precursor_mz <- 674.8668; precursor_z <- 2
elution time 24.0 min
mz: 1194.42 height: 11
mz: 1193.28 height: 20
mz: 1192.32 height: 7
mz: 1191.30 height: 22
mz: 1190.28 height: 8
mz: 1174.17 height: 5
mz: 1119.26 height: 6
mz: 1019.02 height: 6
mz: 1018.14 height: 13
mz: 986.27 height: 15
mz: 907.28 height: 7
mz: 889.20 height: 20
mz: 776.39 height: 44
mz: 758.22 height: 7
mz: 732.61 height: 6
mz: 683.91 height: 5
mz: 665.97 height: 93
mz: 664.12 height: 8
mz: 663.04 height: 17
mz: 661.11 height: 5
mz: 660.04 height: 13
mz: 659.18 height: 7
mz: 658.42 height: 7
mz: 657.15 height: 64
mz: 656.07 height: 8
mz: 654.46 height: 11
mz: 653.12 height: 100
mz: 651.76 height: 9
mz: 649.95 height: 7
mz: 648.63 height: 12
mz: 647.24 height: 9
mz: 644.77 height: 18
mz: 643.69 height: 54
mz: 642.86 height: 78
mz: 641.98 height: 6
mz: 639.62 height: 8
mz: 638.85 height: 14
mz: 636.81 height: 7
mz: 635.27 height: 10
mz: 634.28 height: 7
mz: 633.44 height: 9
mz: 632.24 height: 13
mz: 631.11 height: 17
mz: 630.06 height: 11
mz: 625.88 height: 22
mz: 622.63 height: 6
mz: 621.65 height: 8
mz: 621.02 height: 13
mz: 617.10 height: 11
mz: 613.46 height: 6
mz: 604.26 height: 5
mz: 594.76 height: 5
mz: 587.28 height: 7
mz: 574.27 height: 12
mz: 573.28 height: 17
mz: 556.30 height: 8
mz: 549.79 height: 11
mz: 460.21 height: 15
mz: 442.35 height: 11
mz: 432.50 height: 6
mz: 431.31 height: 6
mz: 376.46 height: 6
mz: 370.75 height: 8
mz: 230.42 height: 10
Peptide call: (tmt)-TENTTPITSR
Assignment confidence: secure, 99%
Also possible: none
Calculated mass: 1347.7197 Da | Mass error: -0.5 ppm | Explained intensity: 26% | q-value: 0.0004 | Source protein: Nucleoside diphosphate-linked moiety X motif 6 (NUDT6, P53370) | Position in protein: 257-266 | Species: Homo sapiens | Measured neutral mass: 1347.719 Da | Residues the ladder does not order: T1-E2, P6-R10
Explained peaks: 665.97: precursor-H2O++; 657.15: b4-H2O; 776.39: b5; 573.28: y5; 460.21: b2; 574.27: b3; 442.35: b2-H2O; 647.24: a4

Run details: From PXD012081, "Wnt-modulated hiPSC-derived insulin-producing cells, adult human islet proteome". Taxonomy: Homo sapiens. Sample details: run type: fraction series; material: hiPSC-derived pancreatic endocrine cells and adult pancreatic islets (mixed in TMT pool); extract: basic pH reversed-phase peptide fraction. The proteins had been digested by trypsin. MS/MS on Orbitrap Fusion, fragmentation by CID. Fragment m/z values are accurate only to about 0.5.